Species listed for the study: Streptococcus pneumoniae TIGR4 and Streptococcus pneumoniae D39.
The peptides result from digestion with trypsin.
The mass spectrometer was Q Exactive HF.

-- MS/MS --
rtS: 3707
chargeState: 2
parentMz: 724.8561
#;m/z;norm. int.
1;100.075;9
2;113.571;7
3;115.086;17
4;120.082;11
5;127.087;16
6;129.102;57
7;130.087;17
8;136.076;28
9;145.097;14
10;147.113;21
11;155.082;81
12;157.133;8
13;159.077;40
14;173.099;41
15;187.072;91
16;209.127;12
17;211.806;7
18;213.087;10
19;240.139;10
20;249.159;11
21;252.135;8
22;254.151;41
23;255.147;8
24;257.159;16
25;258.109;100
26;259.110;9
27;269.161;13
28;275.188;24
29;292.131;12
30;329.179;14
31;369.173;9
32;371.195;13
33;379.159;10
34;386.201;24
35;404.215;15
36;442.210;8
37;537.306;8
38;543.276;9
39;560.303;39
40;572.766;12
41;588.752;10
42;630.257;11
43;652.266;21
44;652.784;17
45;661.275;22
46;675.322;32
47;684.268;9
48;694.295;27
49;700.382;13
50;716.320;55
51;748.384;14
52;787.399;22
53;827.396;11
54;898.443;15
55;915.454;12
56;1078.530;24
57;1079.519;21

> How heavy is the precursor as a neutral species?
1447.698 Da; that is (m/z − 1.00728) times 2.

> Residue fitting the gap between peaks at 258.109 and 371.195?
The spacing comes out at 113.086. That corresponds to leucine or isoleucine (L/I), residue mass 113.084.

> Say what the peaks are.
y1 147.113, y4 537.306, y6 787.399, y7 915.454, y8 1078.530, b2 187.072, b3 258.109, b4 371.195, y1-H2O 129.102, y1-NH3 130.087, y7-NH3 898.443, a2 159.077, imm(F) 120.082, imm(Y) 136.076

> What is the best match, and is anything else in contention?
{"DAALYQSYFDKK": "firm, 99%"}